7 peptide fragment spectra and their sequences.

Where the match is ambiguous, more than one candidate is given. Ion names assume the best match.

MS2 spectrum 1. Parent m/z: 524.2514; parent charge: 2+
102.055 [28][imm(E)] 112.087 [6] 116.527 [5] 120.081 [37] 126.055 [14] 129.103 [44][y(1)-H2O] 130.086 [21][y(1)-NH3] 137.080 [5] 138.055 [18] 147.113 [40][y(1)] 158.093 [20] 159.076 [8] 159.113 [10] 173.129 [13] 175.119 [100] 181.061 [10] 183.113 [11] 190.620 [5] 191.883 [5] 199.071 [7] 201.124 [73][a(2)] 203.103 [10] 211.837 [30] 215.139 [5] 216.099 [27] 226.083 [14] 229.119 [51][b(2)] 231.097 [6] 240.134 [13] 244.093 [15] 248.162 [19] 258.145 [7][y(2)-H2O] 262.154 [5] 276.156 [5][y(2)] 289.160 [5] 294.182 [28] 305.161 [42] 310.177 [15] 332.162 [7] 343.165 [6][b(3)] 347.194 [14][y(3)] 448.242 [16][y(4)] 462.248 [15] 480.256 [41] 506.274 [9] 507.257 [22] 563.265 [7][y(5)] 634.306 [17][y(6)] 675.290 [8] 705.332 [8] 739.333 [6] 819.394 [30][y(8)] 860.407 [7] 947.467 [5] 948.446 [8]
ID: VENAADTAEK (prob. 99%)
Error: +0.2 ppm; Intensity explained: 36%; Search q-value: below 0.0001; Species: Bacillus subtilis; Measured neutral mass: 1046.488 Da; Order taken from the database: V1-E2

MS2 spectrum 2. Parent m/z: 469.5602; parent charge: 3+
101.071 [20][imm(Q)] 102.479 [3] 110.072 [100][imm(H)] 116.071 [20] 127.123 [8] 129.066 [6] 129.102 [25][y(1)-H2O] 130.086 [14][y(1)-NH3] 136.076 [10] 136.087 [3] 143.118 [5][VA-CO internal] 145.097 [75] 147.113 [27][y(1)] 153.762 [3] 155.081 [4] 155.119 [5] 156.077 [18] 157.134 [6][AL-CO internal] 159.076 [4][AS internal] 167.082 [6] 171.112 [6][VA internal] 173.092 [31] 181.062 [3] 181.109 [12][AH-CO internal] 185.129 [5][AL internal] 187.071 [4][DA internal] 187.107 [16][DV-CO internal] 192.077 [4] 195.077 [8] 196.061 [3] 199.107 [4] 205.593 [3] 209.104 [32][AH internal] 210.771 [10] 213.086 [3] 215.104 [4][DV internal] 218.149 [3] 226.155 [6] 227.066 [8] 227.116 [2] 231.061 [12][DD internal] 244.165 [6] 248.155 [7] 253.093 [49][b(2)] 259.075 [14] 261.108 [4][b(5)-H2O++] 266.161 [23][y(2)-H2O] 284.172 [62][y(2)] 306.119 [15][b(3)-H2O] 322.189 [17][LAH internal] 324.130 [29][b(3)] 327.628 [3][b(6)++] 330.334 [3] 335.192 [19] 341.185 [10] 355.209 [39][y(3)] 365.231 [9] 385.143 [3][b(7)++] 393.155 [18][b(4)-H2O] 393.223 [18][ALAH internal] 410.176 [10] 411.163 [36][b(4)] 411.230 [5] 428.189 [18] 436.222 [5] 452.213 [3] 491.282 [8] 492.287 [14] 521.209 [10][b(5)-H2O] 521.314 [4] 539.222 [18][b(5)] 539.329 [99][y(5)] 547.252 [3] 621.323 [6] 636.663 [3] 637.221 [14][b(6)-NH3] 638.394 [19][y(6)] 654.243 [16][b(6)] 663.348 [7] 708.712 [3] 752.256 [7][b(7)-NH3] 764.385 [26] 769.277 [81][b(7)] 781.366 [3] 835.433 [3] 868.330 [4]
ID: HDASQDDVALAHK (prob. 99%)
Error: +0.1 ppm; Intensity explained: 67%; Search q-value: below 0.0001; Species: Bacillus subtilis; Measured neutral mass: 1405.659 Da; Order taken from the database: H1-D2, A9-L10

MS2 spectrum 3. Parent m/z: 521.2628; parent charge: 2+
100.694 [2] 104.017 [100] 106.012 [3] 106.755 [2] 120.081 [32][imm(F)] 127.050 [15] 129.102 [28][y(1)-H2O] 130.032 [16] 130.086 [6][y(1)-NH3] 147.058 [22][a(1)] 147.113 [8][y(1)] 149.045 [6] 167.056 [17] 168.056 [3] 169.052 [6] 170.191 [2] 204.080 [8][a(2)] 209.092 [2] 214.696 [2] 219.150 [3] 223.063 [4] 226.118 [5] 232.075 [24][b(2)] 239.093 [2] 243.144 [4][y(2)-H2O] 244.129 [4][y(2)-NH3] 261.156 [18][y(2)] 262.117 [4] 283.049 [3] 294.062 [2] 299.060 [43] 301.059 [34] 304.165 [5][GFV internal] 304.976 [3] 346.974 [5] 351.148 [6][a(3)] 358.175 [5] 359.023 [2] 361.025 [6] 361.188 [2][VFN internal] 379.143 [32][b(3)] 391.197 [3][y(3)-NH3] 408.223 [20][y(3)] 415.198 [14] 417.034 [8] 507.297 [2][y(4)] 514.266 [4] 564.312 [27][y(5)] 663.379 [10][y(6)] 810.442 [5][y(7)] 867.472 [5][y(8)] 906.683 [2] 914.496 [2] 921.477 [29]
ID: C[+71.0371]GFVGVFNK (prob. 90%)
Species: Bacillus subtilis; Measured neutral mass: 1040.511 Da

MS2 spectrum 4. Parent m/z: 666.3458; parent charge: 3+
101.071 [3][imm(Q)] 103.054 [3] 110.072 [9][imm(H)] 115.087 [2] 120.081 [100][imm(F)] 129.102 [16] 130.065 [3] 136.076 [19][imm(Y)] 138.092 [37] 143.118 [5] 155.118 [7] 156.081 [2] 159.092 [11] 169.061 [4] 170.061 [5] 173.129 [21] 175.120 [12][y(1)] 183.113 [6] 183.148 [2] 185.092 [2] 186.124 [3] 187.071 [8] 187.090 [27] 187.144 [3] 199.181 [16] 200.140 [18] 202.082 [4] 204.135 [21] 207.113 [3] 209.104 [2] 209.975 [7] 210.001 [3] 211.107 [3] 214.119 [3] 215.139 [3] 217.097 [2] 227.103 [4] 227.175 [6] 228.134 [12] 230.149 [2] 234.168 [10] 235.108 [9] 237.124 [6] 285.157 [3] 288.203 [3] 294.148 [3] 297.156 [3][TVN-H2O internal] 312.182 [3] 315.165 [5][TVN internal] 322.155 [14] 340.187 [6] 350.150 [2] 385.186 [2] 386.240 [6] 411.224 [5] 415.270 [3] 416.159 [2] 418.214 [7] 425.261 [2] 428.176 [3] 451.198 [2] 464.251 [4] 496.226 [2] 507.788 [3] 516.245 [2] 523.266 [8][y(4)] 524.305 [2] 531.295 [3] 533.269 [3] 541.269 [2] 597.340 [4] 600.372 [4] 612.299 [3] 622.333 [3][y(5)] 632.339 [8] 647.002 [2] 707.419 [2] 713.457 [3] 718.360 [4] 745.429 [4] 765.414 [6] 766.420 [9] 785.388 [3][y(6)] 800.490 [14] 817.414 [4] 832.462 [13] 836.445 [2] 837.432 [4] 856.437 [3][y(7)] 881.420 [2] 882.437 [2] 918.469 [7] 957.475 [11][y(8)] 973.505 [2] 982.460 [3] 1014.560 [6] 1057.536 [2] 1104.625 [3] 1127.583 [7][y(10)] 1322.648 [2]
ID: LFTVNTGHAVTAYVGYQR (prob. 90%)
Error: -0.5 ppm; Intensity explained: 27%; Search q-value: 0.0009; Species: Bacillus subtilis; Measured neutral mass: 1996.016 Da; Order taken from the database: L1-H8, A9-V10, G15-Q17

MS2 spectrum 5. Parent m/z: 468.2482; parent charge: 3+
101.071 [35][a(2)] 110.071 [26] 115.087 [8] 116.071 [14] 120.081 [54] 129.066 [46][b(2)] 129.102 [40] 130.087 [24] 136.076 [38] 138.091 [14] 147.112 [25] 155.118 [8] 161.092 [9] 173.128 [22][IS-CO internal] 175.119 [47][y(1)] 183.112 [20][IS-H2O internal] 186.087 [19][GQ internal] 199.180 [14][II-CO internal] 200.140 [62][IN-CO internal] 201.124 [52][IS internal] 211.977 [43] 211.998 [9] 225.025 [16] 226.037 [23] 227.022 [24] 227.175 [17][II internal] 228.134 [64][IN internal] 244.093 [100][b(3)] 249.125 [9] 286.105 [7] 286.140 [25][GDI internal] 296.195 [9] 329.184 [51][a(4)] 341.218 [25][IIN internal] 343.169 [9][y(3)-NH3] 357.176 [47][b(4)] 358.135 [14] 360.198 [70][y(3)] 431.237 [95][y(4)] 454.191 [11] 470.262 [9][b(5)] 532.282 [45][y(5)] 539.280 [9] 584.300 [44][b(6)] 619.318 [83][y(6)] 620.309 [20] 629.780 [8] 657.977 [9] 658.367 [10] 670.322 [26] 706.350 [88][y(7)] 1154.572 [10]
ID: AGDIINISSTAGQR (prob. 99%)
Error: +1.1 ppm; Intensity explained: 68%; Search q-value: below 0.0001; Species: Bacillus subtilis; Measured neutral mass: 1401.723 Da; Order taken from the database: A1-G2, G12-Q13

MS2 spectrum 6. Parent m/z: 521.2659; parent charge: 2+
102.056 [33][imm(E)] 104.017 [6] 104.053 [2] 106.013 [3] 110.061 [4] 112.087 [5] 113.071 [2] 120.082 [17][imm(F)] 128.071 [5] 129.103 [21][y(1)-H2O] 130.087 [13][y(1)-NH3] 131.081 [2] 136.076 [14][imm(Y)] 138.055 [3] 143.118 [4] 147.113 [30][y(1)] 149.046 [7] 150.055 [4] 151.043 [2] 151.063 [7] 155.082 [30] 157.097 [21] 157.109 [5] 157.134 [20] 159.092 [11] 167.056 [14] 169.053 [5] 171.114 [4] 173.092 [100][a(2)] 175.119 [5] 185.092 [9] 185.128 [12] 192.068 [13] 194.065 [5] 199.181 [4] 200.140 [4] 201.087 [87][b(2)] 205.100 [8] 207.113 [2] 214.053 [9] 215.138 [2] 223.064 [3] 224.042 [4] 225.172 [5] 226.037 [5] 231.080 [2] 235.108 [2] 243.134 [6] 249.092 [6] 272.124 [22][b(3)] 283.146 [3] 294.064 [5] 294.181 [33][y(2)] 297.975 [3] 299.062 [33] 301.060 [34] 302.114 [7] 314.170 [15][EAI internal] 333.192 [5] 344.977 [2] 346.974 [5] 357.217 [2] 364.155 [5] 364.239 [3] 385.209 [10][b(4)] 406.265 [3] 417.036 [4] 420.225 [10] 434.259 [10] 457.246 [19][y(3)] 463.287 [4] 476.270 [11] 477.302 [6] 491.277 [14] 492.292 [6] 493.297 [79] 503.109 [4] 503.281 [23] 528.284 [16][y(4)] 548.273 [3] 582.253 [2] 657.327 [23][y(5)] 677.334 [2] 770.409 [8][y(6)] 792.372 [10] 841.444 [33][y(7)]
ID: AEAIEAYFK (prob. 99%)
Error: -0.6 ppm; Intensity explained: 46%; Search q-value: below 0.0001; Species: Bacillus subtilis; Measured neutral mass: 1040.517 Da; Order taken from the database: A1-E2

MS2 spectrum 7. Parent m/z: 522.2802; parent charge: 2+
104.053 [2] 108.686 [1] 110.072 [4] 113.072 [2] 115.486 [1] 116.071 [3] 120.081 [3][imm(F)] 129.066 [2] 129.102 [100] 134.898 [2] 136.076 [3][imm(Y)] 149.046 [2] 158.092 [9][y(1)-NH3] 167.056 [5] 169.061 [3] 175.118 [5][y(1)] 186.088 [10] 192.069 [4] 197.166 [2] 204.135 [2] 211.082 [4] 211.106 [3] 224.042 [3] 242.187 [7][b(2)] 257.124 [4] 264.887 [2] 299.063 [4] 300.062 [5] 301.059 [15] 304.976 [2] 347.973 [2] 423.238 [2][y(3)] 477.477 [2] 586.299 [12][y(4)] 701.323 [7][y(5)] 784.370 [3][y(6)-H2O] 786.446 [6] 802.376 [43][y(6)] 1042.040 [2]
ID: LKTDYFTR (prob. 99%)
Error: +1.1 ppm; Intensity explained: 32%; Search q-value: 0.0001; Species: Bacillus subtilis; Measured neutral mass: 1042.546 Da; Order taken from the database: L1-K2, F6-T7

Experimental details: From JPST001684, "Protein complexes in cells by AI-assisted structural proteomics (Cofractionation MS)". The sample was prepared from Bacillus subtilis subsp. subtilis str. 168. The digest was prepared with trypsin. The peptides were measured on Q Exactive.